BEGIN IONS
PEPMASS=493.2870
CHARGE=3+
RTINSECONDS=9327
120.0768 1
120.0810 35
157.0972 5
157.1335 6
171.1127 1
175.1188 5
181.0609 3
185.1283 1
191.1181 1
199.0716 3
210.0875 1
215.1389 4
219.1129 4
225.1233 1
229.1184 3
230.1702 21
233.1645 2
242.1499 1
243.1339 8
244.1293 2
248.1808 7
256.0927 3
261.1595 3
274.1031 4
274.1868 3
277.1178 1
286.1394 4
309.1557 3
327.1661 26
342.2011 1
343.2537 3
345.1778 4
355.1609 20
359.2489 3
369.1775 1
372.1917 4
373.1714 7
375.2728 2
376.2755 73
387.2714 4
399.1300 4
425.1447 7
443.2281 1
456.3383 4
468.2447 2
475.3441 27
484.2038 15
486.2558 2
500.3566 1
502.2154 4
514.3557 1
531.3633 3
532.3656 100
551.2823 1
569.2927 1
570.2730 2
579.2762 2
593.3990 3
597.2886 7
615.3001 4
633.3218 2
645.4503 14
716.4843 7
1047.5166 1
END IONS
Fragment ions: 376.2755 is y1 +K[TMT6plex], 475.3441 is y2 +V, 532.3656 is y3 +G, 645.4503 is y4 +I, 716.4843 is y5 +A, 274.1031 is b3 +ESG, 373.1714 is b4 +V, 502.2154 is b5 +E, 615.3001 is b6 +L, 359.2489 is y1-NH3, 514.3557 is y3-H2O, 199.0716 is b2-H2O, 256.0927 is b3-H2O, 355.1609 is b4-H2O, 484.2038 is b5-H2O, 597.2886 is b6-H2O, 345.1778 is a4, 157.0972 is int(GV), 157.1335 is int(AI-CO), 171.1127 is int(IG), 185.1283 is int(AI), 191.1181 is int(FA-CO), 215.1389 is int(EL-CO), 219.1129 is int(FA), 225.1233 is int(EL-H2O), 229.1184 is int(VE), 233.1645 is int(LF-CO), 242.1499 is int(AIG), 243.1339 is int(EL), 244.1293 is int(SGV), 261.1595 is int(LF), 286.1394 is int(GVE), 342.2011 is int(VEL), 120.0810 is imm(F), 230.1702 is cleaved tag
Matches:
  ESGVELFAIGVK[TMT6plex] [99%]
Modified residues: a TMT 6/10/11-plex tag on K12
Chemical formula: C65[13C]4H113N14[15N]O20
Explained intensity: 79%
Bond coverage: 9 of 11
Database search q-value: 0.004
Precursor neutral mass: 1476.839 Da

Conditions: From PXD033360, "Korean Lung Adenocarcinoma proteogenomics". This sample is of Homo sapiens origin. Proteins were digested with trypsin. Instrument: Q Exactive, HCD.